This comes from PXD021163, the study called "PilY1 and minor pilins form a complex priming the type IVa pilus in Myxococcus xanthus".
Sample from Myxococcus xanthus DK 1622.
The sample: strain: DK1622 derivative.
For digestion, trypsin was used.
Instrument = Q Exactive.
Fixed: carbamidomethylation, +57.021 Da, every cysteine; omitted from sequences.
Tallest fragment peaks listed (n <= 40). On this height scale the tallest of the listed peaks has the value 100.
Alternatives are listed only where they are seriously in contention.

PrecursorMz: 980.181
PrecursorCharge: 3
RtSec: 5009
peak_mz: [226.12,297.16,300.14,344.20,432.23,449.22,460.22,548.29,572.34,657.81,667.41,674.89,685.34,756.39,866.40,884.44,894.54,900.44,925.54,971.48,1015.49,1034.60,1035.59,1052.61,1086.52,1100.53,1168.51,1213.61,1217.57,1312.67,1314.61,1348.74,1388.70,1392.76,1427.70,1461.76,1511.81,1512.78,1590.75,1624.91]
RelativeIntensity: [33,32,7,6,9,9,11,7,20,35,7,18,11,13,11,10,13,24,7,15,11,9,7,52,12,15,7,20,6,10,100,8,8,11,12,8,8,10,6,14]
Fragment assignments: y4 = 449.22, y5 +V = 548.29, y6 +H = 685.34, y7 +A = 756.39, y8 +Q = 884.44, y9 +M = 1015.49, y10 +A = 1086.52, y11 +M = 1217.57, y12 +P = 1314.61, y12++ = 657.81, y13 +L = 1427.70, y14 +Y = 1590.75, b7 = 667.41, b9 +NI = 894.54, b11 +SA = 1052.61, b14 +PQA = 1348.74, b14++ = 674.89, b15 +Y = 1511.81, b16 +L = 1624.91, b11-H2O = 1034.60, b11-NH3 = 1035.59, int(PQ) = 226.12, int(APQ) = 297.16, int(PMA) = 300.14, int(PQAY) = 460.22
Peptide: KPGASLINISAPQAYLPMAMQAHVCAAK
Posterior probability: 90%
Formula: C129H212N36O36S3
Monoisotopic mass: 2937.5027 Da
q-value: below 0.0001
Protein match: Oxidoreductase, short chain dehydrogenase/reductase family (MXAN_5838, Q1D048)
Position in protein: 137-164
Order not fixed by the main ion series: K1-I7, N8-I9, S10-A11, P12-A14, C25-K28